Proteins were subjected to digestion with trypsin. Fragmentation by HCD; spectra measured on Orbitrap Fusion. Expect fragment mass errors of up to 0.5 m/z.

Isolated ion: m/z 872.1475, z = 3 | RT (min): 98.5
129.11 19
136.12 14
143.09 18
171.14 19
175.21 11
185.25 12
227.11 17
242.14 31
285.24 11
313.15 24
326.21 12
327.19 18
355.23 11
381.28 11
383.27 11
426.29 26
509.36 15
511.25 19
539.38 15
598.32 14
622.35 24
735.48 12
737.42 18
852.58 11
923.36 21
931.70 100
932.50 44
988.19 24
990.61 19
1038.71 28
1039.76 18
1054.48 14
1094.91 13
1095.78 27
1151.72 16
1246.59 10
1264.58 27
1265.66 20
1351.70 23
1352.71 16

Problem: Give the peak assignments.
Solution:
mz,ion
143.09,a2
171.14,b2
175.21,y1
242.14,b3
285.24,a4
313.15,b4
426.29,b5
539.38,b6
622.35,b7-18
735.48,b8-18
737.42,y6
852.58,y7
923.36,y8
931.70,y17^2+
988.19,y18^2+
1038.71,y19^2+
1054.48,y9
1094.91,y20^2+
1151.72,y21^2+
1246.59,y11-18
1264.58,y11
1265.66,y11 iso1
1351.70,y12
1352.71,y12 iso1

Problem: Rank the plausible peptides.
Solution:
  AVAALLTIPEVGKSPIMADFSSQIR | 99%